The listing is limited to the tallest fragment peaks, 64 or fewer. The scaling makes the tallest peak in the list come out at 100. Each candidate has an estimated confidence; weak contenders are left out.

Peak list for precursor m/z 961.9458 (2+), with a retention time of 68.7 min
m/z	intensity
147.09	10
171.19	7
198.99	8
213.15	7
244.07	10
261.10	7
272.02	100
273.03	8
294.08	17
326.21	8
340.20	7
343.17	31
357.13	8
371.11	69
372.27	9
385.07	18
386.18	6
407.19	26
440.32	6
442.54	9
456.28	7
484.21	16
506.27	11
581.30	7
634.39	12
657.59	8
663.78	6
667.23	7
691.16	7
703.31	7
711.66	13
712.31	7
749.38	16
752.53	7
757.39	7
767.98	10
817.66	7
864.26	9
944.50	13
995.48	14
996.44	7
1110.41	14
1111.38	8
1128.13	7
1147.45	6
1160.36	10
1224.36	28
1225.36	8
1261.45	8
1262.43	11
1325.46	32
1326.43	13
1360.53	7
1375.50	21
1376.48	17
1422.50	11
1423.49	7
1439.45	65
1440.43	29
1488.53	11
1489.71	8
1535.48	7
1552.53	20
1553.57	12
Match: GDVVINTNDMDDQVLM(+15.99)K [99%]
Molecular formula: C78H131N21O31S2
Theoretical neutral mass: 1921.8761 Da
Intensity explained: 68%
Cleavages seen: 14 of 16
Organism: Filifactor alocis
Fragment annotation: 147.09 -> y1 | 244.07 -> a3 | 272.02 -> b3 | 294.08 -> y2 | 343.17 -> a4 | 371.11 -> b4 | 372.27 -> b4 13C | 407.19 -> y3 | 456.28 -> a5 | 484.21 -> b5 | 506.27 -> y4 | 581.30 -> b6-NH3 | 634.39 -> y5 | 749.38 -> y6 | 767.98 -> y13-H2O 2+ | 864.26 -> y7 | 995.48 -> y8 | 996.44 -> y8 13C | 1110.41 -> y9 | 1111.38 -> y9 13C | 1224.36 -> y10 | 1225.36 -> y10 13C | 1261.45 -> a12 | 1325.46 -> y11 | 1326.43 -> y11 13C | 1422.50 -> y12-NH3 | 1423.49 -> y12-NH3 13C | 1439.45 -> y12 | 1440.43 -> y12 13C | 1552.53 -> y13 | 1553.57 -> y13 13C

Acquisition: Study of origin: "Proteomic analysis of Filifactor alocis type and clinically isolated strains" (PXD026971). Sampled organism(s): Filifactor alocis. Enzyme: trypsin. The measurements used Orbitrap Fusion as the mass spectrometer and HCD for fragmentation. Fragment masses are of low resolution, good to about 0.5 m/z.